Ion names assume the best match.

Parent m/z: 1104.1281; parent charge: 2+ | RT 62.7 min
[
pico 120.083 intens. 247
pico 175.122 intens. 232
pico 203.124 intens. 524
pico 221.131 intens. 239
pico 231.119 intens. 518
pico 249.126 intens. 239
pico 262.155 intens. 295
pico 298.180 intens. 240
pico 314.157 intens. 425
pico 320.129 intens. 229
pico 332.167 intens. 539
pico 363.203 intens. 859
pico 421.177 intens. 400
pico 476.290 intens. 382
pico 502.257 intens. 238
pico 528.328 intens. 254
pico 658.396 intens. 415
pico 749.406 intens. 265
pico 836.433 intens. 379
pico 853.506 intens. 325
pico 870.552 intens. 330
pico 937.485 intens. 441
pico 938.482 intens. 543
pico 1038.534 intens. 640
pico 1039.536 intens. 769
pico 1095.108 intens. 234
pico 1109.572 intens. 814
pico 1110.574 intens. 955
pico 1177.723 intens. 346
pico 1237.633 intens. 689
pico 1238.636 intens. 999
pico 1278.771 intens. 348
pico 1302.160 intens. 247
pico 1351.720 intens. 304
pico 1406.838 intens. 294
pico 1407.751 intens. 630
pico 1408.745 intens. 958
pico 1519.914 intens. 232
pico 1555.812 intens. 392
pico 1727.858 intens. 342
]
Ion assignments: 298.180 -> b3-H2O, 502.257 -> b5, 658.396 -> y6, 853.506 -> y15++, 870.552 -> y8, 1177.723 -> y11, 1278.771 -> y12, 1406.838 -> y13, 1519.914 -> y14
What it could be: {"TTLADWLQTGHILVNGIQVK": "90%"}
Mods: none
Molecular formula: C100H163N27O29
Monoisotopic mass: 2206.2110 Da
Measured neutral mass: 2206.242 Da
Probable second peptide in the scan: MVTFGDFGLQATTSSWITSR [z=2] - 175.122 -> y1, 231.119 -> b2, 262.155 -> y2, 332.167 -> b3, 363.203 -> y3, 476.290 -> y4, 749.406 -> y6, 836.433 -> y7, 937.485 -> y8, 1038.534 -> y9, 1109.572 -> y10, 1237.633 -> y11, 1407.751 -> y13

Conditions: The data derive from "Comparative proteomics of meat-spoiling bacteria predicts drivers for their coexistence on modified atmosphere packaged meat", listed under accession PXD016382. The protein sample was treated with trypsin for digestion. These are HCD spectra acquired on Q Exactive HF-X.